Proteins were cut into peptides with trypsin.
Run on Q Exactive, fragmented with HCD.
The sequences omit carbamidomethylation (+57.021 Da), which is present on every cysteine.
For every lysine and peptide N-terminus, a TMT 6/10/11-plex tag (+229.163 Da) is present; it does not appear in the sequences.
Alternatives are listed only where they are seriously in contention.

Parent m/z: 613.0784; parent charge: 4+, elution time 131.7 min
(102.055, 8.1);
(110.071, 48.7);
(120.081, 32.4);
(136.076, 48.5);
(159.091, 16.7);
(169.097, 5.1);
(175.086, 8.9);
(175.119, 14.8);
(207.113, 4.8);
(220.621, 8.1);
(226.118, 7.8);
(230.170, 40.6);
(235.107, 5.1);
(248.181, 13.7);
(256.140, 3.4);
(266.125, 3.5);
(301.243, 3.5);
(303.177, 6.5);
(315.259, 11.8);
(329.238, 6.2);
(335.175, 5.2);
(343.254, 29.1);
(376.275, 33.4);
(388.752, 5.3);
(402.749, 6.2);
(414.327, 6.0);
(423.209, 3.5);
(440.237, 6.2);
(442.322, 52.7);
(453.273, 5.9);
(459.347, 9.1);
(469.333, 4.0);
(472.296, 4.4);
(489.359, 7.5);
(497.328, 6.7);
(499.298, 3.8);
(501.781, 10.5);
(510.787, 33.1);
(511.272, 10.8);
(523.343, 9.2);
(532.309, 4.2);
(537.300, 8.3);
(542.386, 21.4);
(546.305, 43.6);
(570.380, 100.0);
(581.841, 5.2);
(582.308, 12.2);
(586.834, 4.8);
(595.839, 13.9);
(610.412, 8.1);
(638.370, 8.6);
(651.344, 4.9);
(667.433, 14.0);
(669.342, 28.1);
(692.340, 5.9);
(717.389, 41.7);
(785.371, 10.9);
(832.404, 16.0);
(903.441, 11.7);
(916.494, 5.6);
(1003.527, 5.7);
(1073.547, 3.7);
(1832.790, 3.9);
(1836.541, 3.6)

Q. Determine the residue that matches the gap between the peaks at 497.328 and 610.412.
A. The match is leucine or isoleucine (L/I): gap 113.084, residue mass 113.084.

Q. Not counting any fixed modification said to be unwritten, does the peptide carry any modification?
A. The answer is no.

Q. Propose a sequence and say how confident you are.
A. GPLLGHTDAVWGLAYSAAHQR - near certain, 99%

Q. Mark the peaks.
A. y1 175.119 | y2 303.177 | y3 440.237 | y3^2 220.621 | y4 511.272 | y4^2 256.140 | y5 582.308 | y6 669.342 | y6^2 335.175 | y7 832.404 | y8 903.441 | y10 1073.547 | b3 497.328 | b4 610.412 | b5 667.433 | b6^2 402.749 | b7^2 453.273 | b8^2 510.787 | b9^2 546.305 | b10^2 595.839 | b12^2 717.389 | y3-17 423.209 | b8-18^2 501.781 | b9-18^2 537.300 | b10-18^2 586.834 | a3 469.333 | int AY-28 207.113 | int AY 235.107 | int HQ 266.125 | immonium H 110.071 | immonium Y 136.076 | immonium W 159.091 | intact tag 230.170

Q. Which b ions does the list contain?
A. b3, b4, b5, b6, b7, b8, b9, b10 and b12.

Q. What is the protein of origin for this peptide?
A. Striatin (Strn, O55106), residues 563 to 583.

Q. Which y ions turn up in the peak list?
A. y1, y2, y3, y4, y5, y6, y7, y8 and y10.

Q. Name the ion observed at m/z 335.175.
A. Peak at m/z 335.175, assigned y6^2: the last 6 residues (SAAHQR), charge 2+.